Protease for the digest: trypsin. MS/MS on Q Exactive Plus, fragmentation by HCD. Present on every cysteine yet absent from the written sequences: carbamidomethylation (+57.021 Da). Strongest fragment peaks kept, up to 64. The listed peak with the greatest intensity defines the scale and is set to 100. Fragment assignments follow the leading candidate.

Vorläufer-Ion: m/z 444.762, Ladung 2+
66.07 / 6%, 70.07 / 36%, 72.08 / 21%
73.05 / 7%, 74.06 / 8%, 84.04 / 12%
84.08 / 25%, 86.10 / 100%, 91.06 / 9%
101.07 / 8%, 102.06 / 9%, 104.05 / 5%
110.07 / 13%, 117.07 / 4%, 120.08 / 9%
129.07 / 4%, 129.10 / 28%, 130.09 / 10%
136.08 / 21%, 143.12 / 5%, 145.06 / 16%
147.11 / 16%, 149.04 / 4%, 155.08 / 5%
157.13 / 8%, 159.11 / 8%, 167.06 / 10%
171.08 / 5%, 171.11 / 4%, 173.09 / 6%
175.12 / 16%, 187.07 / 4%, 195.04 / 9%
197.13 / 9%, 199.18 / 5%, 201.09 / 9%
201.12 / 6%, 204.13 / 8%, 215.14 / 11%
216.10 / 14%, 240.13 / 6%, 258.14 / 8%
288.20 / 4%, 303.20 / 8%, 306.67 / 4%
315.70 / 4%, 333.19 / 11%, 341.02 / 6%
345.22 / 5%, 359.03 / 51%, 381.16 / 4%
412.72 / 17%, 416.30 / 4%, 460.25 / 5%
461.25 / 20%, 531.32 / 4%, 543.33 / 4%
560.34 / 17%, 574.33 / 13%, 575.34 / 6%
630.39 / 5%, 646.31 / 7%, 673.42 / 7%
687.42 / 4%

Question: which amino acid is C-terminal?
Lysine, written K.

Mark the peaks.
mz,ion
147.11,y1 +K
204.13,y2 +G
303.20,y3 +V
560.34,y6 +GTV
673.42,y7 +I
145.06,b2 +SG
216.10,b3 +A
129.10,y1-H2O
130.09,y1-NH3
117.07,a2
240.13,internal-GTV-H2O
258.14,internal-GTV
72.08,immonium V
74.06,immonium T
84.08,immonium K-NH3
86.10,immonium L/I

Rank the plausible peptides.
SGAIGTVVGK, probability 0.99

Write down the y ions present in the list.
y1, y2, y3, y6 and y7.

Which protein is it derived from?
Gasdermin-E (Gsdme, Q9Z2D3), residues 89 to 98.

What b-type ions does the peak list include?
b2 and b3.